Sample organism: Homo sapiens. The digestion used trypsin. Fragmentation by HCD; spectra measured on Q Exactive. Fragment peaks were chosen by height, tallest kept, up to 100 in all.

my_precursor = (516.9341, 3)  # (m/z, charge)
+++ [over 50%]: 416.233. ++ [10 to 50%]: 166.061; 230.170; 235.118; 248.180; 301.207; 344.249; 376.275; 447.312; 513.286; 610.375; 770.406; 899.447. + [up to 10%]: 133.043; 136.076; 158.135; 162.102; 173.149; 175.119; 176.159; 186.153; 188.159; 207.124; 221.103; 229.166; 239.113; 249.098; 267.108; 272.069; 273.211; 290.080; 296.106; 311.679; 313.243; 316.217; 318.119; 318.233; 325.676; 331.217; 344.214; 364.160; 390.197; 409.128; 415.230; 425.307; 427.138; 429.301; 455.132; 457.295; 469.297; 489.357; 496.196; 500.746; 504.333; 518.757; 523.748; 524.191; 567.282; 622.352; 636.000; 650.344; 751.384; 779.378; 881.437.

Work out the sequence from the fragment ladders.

The neutral mass calculated from the precursor m/z 516.9341 and charge 3+ is 1547.780 Da.

y series, read from the C-terminus, starting from water plus a proton (19.018):
y1 376.275: +357.257 = K(+229.16)
y2 447.312: +71.037 = A
y3 610.375: +163.063 = Y
y4 770.406: +160.031 = C(+57.02)
y5 899.447: +129.041 = E
Going from the last y ion to the whole peptide (MH+): 649.34 = an unassigned stretch

Reading from the N-terminal end, the b series starts at a proton (1.007):
b1 301.207: +300.200 = A with the terminal +229.16
b2 416.233: +115.026 = D
b3 513.286: +97.053 = P
b4 650.344: +137.058 = H

It matches (+229.16)-ADPHEC(+57.02)YAK(+229.16), which is 1547.781 Da by calculation.

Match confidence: high
Assignments:
376.275	y1
447.312	y2
610.375	y3
770.406	y4
899.447	y5
518.757	y6²⁺
567.282	y7²⁺
301.207	b1
416.233	b2
513.286	b3
650.344	b4
325.676	b4²⁺
390.197	b5²⁺
429.301	y2-H2O
881.437	y5-H2O
273.211	a1
622.352	a4
207.124	int PH-CO
235.118	int PH
239.113	int HE-CO
249.098	int HE-H2O
267.108	int HE
272.069	int EC(+57.02)-H2O
290.080	int EC(+57.02)
364.160	int PHE
409.128	int HEC(+57.02)-H2O
427.138	int HEC(+57.02)
524.191	int PHEC(+57.02)
133.043	imm C(cam)
136.076	imm Y
230.170	tag ion